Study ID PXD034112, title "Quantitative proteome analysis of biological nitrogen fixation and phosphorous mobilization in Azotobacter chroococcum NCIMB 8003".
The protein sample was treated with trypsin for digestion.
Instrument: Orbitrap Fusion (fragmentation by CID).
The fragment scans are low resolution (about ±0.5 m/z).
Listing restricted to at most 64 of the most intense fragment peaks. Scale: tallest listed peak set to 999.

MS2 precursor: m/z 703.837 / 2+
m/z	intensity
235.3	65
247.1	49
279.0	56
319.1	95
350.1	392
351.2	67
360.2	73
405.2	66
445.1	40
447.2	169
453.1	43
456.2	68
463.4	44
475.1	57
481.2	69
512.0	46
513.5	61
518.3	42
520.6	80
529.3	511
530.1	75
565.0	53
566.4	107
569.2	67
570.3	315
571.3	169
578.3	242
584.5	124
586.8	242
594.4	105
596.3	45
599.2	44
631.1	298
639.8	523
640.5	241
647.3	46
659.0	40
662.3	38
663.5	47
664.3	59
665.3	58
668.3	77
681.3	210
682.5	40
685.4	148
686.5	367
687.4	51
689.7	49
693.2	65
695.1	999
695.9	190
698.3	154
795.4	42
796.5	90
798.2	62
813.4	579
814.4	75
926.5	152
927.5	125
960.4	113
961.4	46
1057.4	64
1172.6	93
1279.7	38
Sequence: AYDMIDNHGSRK (99%)
Modified residues: none; Formula: C58H91N19O20S; Intensity explained: 53%; Backbone bonds with an ion: 8 of 11; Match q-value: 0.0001; Measured neutral mass: 1405.659 Da
Fragment ions: 235.3: b2, 350.1: b3, 351.2: b3 iso1, 447.2: y4, 453.1: a4, 481.2: b4, 529.3: y9^2, 566.4: y5-H2O or a5, 584.5: y5, 586.8: y10^2, 594.4: b5, 631.1: b11^2, 681.3: y6-NH3 or a6, 695.1: parent-H2O^2, 698.3: y6, 796.5: y7-NH3, 813.4: y7, 814.4: y7 iso1, 926.5: y8, 960.4: b8, 961.4: b8 iso1, 1172.6: y10